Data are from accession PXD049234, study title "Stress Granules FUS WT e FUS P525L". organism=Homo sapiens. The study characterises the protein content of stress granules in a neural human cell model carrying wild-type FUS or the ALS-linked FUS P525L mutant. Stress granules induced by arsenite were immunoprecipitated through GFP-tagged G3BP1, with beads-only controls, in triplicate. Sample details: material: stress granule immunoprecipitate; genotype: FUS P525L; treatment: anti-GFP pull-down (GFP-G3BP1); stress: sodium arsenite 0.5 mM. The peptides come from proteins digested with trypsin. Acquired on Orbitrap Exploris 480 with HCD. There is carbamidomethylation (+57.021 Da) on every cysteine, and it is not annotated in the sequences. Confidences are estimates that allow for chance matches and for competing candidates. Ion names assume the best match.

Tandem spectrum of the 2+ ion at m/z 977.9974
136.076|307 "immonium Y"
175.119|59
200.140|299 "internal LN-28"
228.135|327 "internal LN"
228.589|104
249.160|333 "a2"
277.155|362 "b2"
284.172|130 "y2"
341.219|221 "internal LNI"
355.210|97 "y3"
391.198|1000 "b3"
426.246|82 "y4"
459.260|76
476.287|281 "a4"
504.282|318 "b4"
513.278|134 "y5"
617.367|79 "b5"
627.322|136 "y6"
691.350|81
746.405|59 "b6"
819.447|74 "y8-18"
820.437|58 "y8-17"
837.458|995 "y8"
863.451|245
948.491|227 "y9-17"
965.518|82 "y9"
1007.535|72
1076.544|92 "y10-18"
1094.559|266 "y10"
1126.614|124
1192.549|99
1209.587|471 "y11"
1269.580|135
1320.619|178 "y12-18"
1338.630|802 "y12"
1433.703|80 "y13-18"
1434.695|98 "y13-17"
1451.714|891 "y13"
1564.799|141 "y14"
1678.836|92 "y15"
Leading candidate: YLNILEDEQPLNSAAHK
Match probability: 99%
Modified residues: none
Error: +0.3 ppm
From protein: Pericentriolar material 1 protein (PCM1, Q15154)
Location: 1873-1889
Precursor neutral mass: 1953.980 Da